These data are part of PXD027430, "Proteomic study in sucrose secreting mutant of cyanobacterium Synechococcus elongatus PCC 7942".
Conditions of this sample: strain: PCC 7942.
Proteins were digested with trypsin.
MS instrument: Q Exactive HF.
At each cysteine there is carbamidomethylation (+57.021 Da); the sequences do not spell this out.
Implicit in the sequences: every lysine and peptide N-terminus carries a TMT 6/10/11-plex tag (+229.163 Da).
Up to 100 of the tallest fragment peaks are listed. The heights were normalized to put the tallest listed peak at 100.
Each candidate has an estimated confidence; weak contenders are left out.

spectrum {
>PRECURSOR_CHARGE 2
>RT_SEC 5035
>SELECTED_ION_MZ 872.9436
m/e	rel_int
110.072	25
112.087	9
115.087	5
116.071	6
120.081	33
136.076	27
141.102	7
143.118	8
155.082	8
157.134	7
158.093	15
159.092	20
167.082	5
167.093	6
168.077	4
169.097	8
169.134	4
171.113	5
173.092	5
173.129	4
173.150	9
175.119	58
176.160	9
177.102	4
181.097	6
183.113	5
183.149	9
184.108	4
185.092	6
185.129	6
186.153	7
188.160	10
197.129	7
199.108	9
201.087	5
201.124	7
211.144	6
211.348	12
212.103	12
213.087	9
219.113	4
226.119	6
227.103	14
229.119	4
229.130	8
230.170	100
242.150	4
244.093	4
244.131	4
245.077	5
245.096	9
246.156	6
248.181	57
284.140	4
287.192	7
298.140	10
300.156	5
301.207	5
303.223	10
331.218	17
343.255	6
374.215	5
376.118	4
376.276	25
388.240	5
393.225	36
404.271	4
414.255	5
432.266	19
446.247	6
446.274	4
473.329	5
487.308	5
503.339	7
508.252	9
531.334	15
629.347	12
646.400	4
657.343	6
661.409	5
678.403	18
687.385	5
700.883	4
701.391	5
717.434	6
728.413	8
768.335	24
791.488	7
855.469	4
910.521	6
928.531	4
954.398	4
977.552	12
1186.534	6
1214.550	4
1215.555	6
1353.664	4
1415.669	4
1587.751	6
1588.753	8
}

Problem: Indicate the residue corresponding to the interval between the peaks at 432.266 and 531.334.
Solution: A residue mass of 99.068, that of valine (V), matches the observed gap of 99.068.

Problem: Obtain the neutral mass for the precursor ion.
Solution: With 1.00728 as the proton mass, (m/z − 1.00728) × 2 = 1743.873 Da.

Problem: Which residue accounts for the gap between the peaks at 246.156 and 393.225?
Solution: Observed difference: 147.069. Matching residue: phenylalanine (F). Residue mass: 147.068.

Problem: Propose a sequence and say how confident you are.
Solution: TTVFLADMEDFAR
Estimated confidence: almost certain, 99%

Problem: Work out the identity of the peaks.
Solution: {"y1": 175.119, "y2": 246.156, "y3": 393.225, "y4": 508.252, "y6": 768.335, "y8": 954.398, "y10": 1214.550, "b1": 331.218, "b2": 432.266, "b3": 531.334, "b4": 678.403, "b5": 791.488, "b7": 977.552, "y1-NH3": 158.093, "y2-NH3": 229.130, "b2-H2O": 414.255, "a1": 303.223, "a2": 404.271, "a3": 503.339, "int LAD": 300.156, "int DME": 376.118, "imm(R-NH3)": 112.087, "imm(F)": 120.081, "whole tag": 230.170}

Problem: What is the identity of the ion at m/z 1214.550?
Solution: m/z 1214.550 corresponds to y10, i.e. the last 10 residues (FLADMEDFAR), charge 1+.

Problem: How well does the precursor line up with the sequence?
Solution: Theory gives m/z 872.9425; the error is then +1.3 ppm.

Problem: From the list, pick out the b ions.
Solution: b1, b2, b3, b4, b5 and b7.